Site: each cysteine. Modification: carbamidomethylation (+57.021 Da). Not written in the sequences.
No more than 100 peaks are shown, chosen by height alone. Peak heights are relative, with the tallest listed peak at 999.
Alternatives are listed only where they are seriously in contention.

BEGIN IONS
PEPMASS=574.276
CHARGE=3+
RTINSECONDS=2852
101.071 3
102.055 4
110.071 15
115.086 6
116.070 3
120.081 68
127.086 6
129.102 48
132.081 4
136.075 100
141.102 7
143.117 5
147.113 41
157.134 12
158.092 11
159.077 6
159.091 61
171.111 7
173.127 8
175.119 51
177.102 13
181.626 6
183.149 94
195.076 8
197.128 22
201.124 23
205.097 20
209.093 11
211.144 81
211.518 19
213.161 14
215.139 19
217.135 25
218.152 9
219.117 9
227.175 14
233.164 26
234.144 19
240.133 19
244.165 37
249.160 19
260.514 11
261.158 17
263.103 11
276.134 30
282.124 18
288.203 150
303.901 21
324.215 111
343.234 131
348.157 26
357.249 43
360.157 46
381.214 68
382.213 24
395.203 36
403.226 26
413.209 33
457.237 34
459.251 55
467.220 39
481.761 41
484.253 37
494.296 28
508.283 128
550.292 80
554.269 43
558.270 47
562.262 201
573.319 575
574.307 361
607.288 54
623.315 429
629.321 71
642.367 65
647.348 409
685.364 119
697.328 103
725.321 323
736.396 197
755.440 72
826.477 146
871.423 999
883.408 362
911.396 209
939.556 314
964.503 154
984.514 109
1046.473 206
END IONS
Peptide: REFEYWYPFDLR
Confidence in the match: near certain, 99%
Formula: C84H109N19O21 | Calculated mass: 1719.8045 Da | Share of listed intensity explained: 28% | Bond coverage: 8 of 11 | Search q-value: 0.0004
Matched peaks: 102.06 [imm(E)]; 120.08 [imm(F)]; 136.08 [imm(Y)]; 158.09 [y1-17]; 159.09 [imm(W)]; 175.12 [y1]; 288.20 [y2]; 403.23 [y3]; 550.29 [y4]; 562.26 [b4]; 647.35 [y5]; 697.33 [a5]; 725.32 [b5]; 883.41 [a6]; 911.40 [b6]

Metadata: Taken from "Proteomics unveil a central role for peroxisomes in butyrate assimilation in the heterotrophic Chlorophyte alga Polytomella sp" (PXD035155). Sampled organism(s): Polytomella sp. SAG 198.80. Experimental condition: strain: SAG 198.80; material: cells; medium: HBP medium with butyrate (1 gC/L); time: exponential growth phase. Digestion was done with trypsin. Source instrument: Q Exactive HF.